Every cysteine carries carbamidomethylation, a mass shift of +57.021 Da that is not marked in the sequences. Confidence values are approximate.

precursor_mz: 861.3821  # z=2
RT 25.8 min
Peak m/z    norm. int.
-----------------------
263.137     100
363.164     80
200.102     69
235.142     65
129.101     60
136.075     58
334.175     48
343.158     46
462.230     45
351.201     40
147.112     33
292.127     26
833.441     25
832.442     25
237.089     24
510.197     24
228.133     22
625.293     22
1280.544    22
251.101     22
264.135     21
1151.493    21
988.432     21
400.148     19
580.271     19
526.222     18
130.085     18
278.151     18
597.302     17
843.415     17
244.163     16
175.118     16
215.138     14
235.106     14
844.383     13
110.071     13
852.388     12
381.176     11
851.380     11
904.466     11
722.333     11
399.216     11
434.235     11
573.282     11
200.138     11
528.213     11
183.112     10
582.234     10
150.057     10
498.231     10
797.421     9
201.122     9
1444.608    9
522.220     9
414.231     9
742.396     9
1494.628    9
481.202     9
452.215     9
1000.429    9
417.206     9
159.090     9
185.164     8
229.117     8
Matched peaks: 147.112 = y1 +K; 278.151 = y2 +M; 522.220 = y4 +DE; 722.333 = y6 +SI; 851.380 = y7 +E; 988.432 = y8 +H; 1151.493 = y9 +Y; 1280.544 = y10 +E; 1494.628 = y12 +DV; 228.133 = b2 +LN; 343.158 = b3 +D; 1000.429 = b8; 1444.608 = b12; 129.101 = y1-H2O; 130.085 = y1-NH3; 200.138 = a2; 110.071 = imm H; 136.075 = imm Y
Putative IDs:
1) LNDVEYHESIDEMK [0.90]
Mods: none
Molecular formula: C73H112N18O28S
Theoretical neutral mass: 1720.7614 Da
Mass error: -6.8 ppm
Matched intensity: 28%
Bond coverage: 10 of 13
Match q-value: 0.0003
Observed mass: 1720.750 Da

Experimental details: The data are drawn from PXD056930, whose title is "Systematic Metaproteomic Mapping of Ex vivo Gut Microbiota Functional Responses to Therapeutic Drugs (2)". Conditions of this sample: organism: human gut metagenome; material: feces (ex vivo cultured gut microbiota). The proteins underwent trypsin digestion. Precursors were fragmented using HCD; instrument: Orbitrap Exploris 480.